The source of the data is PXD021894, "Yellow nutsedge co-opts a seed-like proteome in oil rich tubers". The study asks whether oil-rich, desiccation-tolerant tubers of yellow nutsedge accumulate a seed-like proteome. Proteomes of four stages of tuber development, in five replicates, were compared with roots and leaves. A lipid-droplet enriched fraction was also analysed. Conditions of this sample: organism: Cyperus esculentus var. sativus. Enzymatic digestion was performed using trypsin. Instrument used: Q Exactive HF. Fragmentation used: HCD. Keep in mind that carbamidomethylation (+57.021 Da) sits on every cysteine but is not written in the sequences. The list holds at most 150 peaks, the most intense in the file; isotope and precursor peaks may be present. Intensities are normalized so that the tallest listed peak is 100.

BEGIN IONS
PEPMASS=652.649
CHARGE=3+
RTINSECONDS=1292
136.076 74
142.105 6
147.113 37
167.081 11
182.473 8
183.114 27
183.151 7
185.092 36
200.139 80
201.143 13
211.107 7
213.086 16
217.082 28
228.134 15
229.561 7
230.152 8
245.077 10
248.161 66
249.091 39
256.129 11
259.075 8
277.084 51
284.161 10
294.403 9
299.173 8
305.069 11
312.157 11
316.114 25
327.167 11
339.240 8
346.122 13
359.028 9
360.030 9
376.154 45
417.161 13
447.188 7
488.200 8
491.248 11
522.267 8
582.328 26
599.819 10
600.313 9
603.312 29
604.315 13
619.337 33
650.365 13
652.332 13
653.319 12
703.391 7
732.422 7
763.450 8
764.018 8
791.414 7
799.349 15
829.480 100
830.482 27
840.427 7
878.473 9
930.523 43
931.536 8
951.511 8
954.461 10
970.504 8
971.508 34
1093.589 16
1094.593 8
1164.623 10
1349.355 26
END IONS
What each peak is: y1 = 147.113, y2 = 248.161, y4 = 491.248, y5 = 619.337, y6 = 732.422, y7 = 829.480, y8 = 930.523, y10 = 1164.623, y15(2+) = 840.427, b2 = 277.084, b3 = 376.154, b4 = 447.188, y2-18 = 230.152, b2-64 = 213.086, b2-18 = 259.075, b3-64 = 312.157, a2 = 249.091, int. PIK = 339.240, int. TDE = 346.122, int. ATDE = 417.161, y7 13C = 830.482
ID: M(+15.99)EVATDESFTPIKQDTK (0.99)
Chemical formula: C83H134N20O32S | Bonds covered: 11 of 16 | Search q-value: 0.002 | Measured neutral mass: 1954.925 Da